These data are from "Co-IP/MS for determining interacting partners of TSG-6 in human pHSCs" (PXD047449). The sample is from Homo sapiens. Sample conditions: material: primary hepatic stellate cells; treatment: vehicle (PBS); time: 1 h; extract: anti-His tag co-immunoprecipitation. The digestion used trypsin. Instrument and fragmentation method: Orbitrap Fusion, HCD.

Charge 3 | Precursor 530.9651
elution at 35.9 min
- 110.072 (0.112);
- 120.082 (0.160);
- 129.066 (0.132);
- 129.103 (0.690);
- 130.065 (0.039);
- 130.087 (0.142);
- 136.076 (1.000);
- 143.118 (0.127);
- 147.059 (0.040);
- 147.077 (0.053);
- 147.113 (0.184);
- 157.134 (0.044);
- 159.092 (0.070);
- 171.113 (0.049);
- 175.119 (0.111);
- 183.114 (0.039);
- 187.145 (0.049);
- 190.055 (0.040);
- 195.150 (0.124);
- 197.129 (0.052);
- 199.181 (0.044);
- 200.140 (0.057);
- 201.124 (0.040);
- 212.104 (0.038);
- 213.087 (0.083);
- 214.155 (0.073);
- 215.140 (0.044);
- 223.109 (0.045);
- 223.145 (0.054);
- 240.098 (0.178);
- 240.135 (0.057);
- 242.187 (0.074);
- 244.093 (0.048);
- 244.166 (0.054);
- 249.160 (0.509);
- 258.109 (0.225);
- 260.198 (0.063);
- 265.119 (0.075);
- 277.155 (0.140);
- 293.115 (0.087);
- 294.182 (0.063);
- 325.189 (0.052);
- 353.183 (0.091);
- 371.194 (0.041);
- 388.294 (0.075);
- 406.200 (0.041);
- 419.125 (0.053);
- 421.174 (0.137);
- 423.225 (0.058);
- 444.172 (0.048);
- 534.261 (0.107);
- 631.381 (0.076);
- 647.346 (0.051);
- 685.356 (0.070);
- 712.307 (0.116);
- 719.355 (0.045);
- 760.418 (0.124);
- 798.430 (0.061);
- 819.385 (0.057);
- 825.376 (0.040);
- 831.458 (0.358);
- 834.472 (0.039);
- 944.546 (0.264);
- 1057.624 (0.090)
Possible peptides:
- LYEQILAENEKLK (confidence 99%)
Mods: none; Calculated mass: 1589.8665 Da; Precursor error: +4.4 ppm; Bonds covered: 10 of 12; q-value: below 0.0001; Species: Homo sapiens; Observed mass: 1589.873 Da; Stretches of unproven order: L1-Y2, N9-E10
Explained peaks:
129.103: y1-H2O
130.087: y1-NH3
136.076: immonium Y
147.113: y1
240.098: int EQ-H2O
242.187: y2-H2O
244.093: int EN
249.160: a2
258.109: int EQ
260.198: y2
265.119: int YE-CO
277.155: b2
293.115: int YE
353.183: int EQI-H2O
371.194: int EQI
388.294: y3
406.200: b3
421.174: int YEQ
444.172: int AENE
534.261: b4
631.381: y5
647.346: b5
760.418: b6
831.458: b7
944.546: y8
1057.624: y9